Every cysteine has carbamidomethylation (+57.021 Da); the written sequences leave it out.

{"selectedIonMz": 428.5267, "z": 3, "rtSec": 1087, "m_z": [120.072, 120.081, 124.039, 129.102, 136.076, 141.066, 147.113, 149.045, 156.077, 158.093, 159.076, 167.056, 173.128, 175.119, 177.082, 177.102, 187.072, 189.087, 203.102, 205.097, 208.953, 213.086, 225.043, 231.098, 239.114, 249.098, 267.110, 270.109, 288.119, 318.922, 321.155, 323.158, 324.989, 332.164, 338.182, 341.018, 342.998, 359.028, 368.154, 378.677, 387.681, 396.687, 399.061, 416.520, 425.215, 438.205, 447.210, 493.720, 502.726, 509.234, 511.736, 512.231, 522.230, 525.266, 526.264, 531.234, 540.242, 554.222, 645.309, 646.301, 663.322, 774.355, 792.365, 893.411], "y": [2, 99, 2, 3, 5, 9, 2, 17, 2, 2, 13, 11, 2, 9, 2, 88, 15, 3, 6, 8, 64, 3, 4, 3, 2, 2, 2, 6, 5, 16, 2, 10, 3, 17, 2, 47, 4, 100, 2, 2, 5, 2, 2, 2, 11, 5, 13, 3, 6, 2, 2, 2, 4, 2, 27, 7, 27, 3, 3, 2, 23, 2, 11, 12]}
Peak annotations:
175.119: y1 +R
338.182: y2 +Y
425.215: y3 +S
526.264: y4 +T
663.322: y5 +H
332.164: y5++
792.365: y6 +E
396.687: y6++
893.411: y7 +T
447.210: y7++
511.736: y8++ +E
540.242: y9++ +G
205.097: b2 +GF
158.093: y1-NH3
321.155: y2-NH3
509.234: y4-NH3
645.309: y5-H2O
646.301: y5-NH3
323.158: y5-H2O++
774.355: y6-H2O
387.681: y6-H2O++
438.205: y7-H2O++
502.726: y8-H2O++
531.234: y9-H2O++
177.102: a2
159.076: int GE-CO
187.072: int GE
189.087: int TS
203.102: int ET-CO
213.086: int ET-H2O
231.098: int ET
239.114: int HT
249.098: int EH-H2O
267.110: int EH
270.109: int GET-H2O
288.119: int GET
368.154: int TEH
120.081: immonium F
136.076: immonium Y
Call: GFGETEHTSYR
Confidence in the match: almost certain
Molecular formula: C55H78N16O20
Theoretical neutral mass: 1282.5578 Da
Intensity explained: 60%
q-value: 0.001
Source protein: Maltase-glucoamylase (MGAM, O43451)
Precursor neutral mass: 1282.558 Da
Cleavage: one end was not made by the enzyme
Order not fixed by the main ion series: G1-F2

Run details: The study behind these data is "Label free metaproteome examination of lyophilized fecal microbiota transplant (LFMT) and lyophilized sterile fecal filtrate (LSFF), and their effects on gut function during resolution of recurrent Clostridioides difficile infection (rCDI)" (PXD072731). The material is from Homo sapiens. The sample was digested using trypsin. Recorded with HCD fragmentation (instrument: Orbitrap Exploris 480).